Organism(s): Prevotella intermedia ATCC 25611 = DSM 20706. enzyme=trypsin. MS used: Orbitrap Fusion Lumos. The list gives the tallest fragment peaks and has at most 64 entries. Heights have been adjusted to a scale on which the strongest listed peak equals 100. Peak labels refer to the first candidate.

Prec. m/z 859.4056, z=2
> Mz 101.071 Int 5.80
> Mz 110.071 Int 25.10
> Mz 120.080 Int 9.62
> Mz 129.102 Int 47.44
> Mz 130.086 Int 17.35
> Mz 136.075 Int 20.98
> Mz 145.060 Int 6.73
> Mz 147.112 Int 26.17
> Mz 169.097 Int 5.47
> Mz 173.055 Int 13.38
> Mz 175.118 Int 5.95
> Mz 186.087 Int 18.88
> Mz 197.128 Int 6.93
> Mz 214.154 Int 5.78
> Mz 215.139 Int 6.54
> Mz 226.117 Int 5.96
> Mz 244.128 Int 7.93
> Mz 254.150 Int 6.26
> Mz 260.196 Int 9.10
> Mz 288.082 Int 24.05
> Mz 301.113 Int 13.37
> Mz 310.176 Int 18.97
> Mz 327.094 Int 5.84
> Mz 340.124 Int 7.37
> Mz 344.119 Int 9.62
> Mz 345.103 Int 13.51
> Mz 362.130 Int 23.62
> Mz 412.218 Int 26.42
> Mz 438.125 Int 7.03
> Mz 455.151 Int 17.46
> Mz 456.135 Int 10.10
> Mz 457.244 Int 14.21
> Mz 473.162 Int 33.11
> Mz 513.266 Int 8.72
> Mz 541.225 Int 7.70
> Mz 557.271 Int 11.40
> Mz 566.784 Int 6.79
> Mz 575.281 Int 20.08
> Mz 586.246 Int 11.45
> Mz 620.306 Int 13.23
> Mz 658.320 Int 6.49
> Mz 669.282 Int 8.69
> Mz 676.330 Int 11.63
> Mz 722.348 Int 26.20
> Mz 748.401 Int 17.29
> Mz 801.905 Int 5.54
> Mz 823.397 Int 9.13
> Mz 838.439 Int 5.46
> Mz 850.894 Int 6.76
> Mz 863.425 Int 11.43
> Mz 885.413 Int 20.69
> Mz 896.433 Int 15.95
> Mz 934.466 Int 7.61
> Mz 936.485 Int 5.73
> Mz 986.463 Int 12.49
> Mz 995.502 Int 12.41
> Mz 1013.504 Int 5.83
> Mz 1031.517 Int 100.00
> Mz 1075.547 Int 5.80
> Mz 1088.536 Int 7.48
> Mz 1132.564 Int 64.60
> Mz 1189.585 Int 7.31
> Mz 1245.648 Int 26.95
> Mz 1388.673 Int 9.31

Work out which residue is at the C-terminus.
K, lysine.

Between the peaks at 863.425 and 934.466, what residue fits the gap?
Between the peaks lies a gap of 71.041, matching alanine (A), for which the residue mass is 71.037.

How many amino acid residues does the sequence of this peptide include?
A total of 15 residues.

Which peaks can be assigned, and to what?
1031.517 (y8) | 1132.564 (y9) | 129.102 (y1-H2O) | 473.162 (b5) | 1245.648 (y10) | 412.218 (PADK internal) | 722.348 (PADKYF internal) | 147.112 (y1) | 288.082 (b3) | 136.075 (immonium Y) | 575.281 (PADKY internal) | 310.176 (y2) | 186.087 (GQ internal) | 455.151 (b5-H2O) | 130.086 (y1-NH3) | 748.401 (y5) | 457.244 (y3) | 345.103 (b4) | 173.055 (b2) | 301.113 (DGQ internal) | 620.306 (y4) | 586.246 (b6) | 863.425 (y6) | 456.135 (b5-NH3) | 120.080 (immonium F) | 669.282 (b7-H2O) | 244.128 (DK internal) | 934.466 (y7) | 197.128 (IT-H2O internal) | 566.784 (y9 2+) | 850.894 (parent-NH3 2+) | 145.060 (a2) | 215.139 (IT internal) | 327.094 (b4-H2O) | 1013.504 (y8-H2O) | 101.071 (immonium Q) | 169.097 (PA internal)

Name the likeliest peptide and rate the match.
N[+0.9840]GDGQITPADKYFYK (99%)

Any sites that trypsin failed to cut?
No cut occurred after K11, so the count is 1.

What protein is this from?
SusC/RagA family protein (CTI16_01175, A0AAJ3RIA0), residues 855 to 869 (not unique: other genes encoding it, 4).